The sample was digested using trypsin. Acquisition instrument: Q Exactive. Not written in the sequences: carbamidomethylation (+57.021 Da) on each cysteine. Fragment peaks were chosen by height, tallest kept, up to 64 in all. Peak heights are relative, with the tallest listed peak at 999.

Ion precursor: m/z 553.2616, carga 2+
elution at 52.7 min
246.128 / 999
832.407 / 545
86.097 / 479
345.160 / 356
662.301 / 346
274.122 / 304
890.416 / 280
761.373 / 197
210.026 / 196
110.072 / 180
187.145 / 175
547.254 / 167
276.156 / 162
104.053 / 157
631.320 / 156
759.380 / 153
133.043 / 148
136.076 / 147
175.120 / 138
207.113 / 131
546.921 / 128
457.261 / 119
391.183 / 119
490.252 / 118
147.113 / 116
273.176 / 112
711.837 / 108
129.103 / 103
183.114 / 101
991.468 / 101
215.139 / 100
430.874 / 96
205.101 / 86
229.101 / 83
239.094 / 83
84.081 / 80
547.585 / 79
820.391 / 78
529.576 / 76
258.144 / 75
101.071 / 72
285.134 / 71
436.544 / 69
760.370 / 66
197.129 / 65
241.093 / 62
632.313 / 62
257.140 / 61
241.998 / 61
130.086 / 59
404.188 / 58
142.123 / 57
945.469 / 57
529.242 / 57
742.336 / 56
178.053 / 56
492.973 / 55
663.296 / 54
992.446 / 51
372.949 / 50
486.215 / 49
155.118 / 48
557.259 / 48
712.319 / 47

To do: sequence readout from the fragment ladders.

The precursor at m/z 553.2616, charge 2+, has a neutral mass of 1104.509 Da.

y ions: C-terminus first, starting mass water plus a proton (19.018):
y1 147.113: +128.095 = K
y2 276.156: +129.043 = E
y3 391.183: +115.027 = D
y4 490.252: +99.069 = V
y6 662.301: +172.049 = perhaps D + G (order unknown)
y7 761.373: +99.072 = V
y8 832.407: +71.034 = A
Gap from the last y ion to MH+: 273.11 = perhaps C(+57.02) + L/I, or S + W (order unknown)

b series read N-terminus first; origin at a proton (1.007):
b2 274.122: +273.115 = perhaps C(+57.02) + L/I, or S + W (order unknown)
b3 345.160: +71.038 = A

The steps fix [273.115 Da]AV[172.049 Da]VDEK, where a mass stands for residues that they leave open.

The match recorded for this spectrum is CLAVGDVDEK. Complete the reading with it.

C[Carbamidomethyl]L accounts for the 273.115 gap (calc. 273.115).
GD accounts for the 172.049 gap (calc. 172.048).
Its calculated mass is 1104.512 Da, and the precursor gives 1104.509.

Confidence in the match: firm
Fragment matches:
  147.113 y1
  276.156 y2
  391.183 y3
  490.252 y4
  662.301 y6
  761.373 y7
  832.407 y8
  274.122 b2
  345.160 b3
  129.103 y1-H2O
  130.086 y1-NH3
  258.144 y2-H2O
  133.043 a1
  246.128 a2
  84.081 immonium K-NH3
  86.097 immonium L/I